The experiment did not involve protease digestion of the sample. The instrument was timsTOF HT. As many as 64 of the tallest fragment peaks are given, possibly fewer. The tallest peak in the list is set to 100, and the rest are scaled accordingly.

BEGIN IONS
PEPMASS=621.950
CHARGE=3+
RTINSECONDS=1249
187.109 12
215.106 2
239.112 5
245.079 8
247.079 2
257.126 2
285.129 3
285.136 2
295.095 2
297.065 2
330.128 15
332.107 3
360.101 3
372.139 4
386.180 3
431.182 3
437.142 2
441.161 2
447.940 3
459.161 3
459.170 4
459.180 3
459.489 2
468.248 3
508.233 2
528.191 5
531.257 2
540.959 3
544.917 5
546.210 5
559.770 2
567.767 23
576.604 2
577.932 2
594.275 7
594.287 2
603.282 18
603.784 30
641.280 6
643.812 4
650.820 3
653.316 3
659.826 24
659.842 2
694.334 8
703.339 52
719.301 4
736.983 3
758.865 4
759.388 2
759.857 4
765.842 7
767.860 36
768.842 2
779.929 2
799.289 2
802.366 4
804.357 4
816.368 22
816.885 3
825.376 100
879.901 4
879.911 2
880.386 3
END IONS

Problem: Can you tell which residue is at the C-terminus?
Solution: Threonine, T.

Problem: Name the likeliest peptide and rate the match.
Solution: DVDESIAGRTTDAEFHT 99%

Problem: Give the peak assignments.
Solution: {"257.13": "y2", "719.30": "y6", "567.77": "y10^2", "603.28": "y11^2", "659.83": "y12^2", "703.34": "y13^2", "767.86": "y14^2", "825.38": "y15^2", "215.11": "b2", "330.13": "b3", "459.17": "b4", "546.21": "b5", "804.36": "b15^2", "239.11": "y2-H2O", "386.18": "y3-H2O", "594.28": "y11-H2O^2", "650.82": "y12-H2O^2", "694.33": "y13-H2O^2", "758.87": "y14-H2O^2", "816.37": "y15-H2O^2", "441.16": "b4-H2O", "528.19": "b5-H2O", "641.28": "b6-H2O", "187.11": "a2", "245.08": "int DE", "285.14": "int FH", "332.11": "int DES"}

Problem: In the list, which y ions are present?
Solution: y2, y6, y10, y11, y12, y13, y14 and y15.

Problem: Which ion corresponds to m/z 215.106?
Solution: It is b2 at m/z 215.106: the first 2 residues (DV), charge 1+.